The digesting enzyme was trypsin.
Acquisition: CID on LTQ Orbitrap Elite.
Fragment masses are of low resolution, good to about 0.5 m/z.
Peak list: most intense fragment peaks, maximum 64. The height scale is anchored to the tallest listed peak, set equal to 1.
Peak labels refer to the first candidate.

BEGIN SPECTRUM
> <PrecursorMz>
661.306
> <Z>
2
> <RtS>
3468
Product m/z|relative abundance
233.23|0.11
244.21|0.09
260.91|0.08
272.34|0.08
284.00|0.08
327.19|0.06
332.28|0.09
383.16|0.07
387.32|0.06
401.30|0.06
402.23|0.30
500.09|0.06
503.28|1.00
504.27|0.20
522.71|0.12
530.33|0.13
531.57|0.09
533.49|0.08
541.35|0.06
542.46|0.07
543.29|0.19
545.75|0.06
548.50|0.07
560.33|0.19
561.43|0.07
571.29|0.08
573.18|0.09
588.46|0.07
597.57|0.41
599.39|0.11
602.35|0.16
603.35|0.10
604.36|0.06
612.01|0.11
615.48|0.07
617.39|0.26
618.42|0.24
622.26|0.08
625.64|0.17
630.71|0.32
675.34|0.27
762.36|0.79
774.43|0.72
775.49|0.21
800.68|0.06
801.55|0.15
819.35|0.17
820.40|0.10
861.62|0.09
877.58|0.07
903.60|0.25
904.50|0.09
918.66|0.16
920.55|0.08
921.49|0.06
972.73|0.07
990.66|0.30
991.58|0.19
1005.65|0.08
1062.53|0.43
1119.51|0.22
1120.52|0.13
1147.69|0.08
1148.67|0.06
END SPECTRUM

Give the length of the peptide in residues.
13 residues long.

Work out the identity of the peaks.
mz,ion
327.19,y3-H2O
332.28,b3
401.30,b4-H2O
402.23,y4
503.28,y5
504.27,y5 iso1
530.33,b5-H2O
560.33,y11 2+
602.35,y6
774.43,y8
775.49,y8 iso1
819.35,b8
820.40,b8 iso1
903.60,y9
904.50,y9 iso1
1119.51,y11
1120.52,y11 iso1
1147.69,b12
1148.67,b12 iso1

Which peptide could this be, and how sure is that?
{"AMESEDGVTGAVR": 0.99}

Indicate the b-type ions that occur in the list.
b3, b8 and b12.

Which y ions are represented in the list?
y4, y5, y6, y8, y9 and y11.

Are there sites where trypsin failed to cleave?
No.

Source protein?
sterol 3beta-glucosyltransferase (CAMPLR22A2D_LOCUS125, A0A7H4LAA1, Triticum aestivum), residues 579 to 591; number of other genes with the same peptide: 5.